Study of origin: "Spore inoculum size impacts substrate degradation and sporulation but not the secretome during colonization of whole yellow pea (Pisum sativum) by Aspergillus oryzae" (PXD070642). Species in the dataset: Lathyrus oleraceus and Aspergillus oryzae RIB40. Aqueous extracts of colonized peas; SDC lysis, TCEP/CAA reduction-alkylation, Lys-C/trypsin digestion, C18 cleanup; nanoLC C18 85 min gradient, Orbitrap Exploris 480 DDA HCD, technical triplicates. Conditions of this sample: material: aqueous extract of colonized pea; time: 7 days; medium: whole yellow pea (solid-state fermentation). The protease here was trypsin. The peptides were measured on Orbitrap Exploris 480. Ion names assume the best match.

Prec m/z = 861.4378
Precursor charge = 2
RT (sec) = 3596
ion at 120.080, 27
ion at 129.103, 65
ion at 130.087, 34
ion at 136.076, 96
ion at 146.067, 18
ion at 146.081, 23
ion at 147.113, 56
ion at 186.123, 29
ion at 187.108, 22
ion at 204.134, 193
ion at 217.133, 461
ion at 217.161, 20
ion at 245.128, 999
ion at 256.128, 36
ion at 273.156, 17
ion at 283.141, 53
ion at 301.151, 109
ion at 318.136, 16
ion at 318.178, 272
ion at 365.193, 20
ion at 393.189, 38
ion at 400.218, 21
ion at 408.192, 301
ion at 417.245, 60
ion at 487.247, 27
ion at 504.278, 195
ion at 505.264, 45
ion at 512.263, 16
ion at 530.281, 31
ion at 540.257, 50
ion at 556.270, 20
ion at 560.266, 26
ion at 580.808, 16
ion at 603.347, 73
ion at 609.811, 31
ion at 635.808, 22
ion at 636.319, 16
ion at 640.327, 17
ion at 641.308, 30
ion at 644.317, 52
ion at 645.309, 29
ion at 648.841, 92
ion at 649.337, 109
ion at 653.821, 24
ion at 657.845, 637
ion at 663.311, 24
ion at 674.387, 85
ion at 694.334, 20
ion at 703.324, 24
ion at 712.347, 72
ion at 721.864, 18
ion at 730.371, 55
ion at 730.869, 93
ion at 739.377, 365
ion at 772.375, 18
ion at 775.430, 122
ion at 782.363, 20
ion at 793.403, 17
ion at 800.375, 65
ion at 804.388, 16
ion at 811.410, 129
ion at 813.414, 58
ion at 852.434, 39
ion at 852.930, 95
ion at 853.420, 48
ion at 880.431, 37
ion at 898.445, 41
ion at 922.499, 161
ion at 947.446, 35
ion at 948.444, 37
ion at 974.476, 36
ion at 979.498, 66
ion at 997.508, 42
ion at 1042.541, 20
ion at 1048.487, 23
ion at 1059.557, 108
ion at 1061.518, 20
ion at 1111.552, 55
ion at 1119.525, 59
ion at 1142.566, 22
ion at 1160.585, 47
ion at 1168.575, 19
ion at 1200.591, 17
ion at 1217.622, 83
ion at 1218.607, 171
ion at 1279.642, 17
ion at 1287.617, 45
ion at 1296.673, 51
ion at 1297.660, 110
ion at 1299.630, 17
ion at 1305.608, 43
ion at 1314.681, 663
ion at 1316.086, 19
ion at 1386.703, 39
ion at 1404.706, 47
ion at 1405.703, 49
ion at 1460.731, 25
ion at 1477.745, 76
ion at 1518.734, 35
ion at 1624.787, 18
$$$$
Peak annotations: Imm-F (120.080), y1-H2O (129.103), y1-NH3 (130.087), Imm-Y (136.076), y1 (147.113), y2-H2O (186.123), y2-NH3 (187.108), y2 (204.134), a2 (217.133), b2 (245.128), int PGT (256.128), y3-NH3 (301.151), y3 (318.178), int PGTH (393.189), y4-NH3 (400.218), b3 (408.192), y4 (417.245), y5-NH3 (487.247), y5 (504.278), y10 2+ (530.281), int PGTHF (540.257), b10 2+ (560.266), y11 2+ (580.808), y6 (603.347), int PGTHFT (641.308), b12-H2O 2+ (644.317), b6-H2O (645.309), y13-H2O 2+ (648.841), y13-NH3 2+ (649.337), y13 2+ (657.845), b6 (663.311), y7 (674.387), y14-H2O 2+ (730.371), y14-NH3 2+ (730.869), y14 2+ (739.377), a7 (772.375), y8 (775.430), b7-H2O (782.363), b7 (800.375), y15-NH3 2+ (804.388), precursor-H2O 2+ (852.434), precursor-NH3 2+ (852.930), y9 (922.499), b8 (947.446), b8 13C (948.444), y10-NH3 (1042.541), b9 (1048.487), y10 (1059.557), b10 (1119.525), b11-H2O (1200.591), y12 (1217.622), b11 (1218.607), b12-H2O (1287.617), y13-H2O (1296.673), y13-NH3 (1297.660), b12 (1305.608), y13 (1314.681), b13 (1404.706), b13 13C (1405.703), y14-NH3 (1460.731), y14 (1477.745), b14 (1518.734)
Peptide matches:
1) PFYPGTHFTAVSVNGK (prob. 0.99)
Mods: none; Calculated mass: 1720.8573 Da; Precursor error: +2.2 ppm; Intensity explained: 85%; Bonds covered: 14 of 15; Protein match: SspA (sspA, C5H8J4); Species: Aspergillus oryzae; Precursor neutral mass: 1720.861 Da; Stretches of unproven order: P1-F2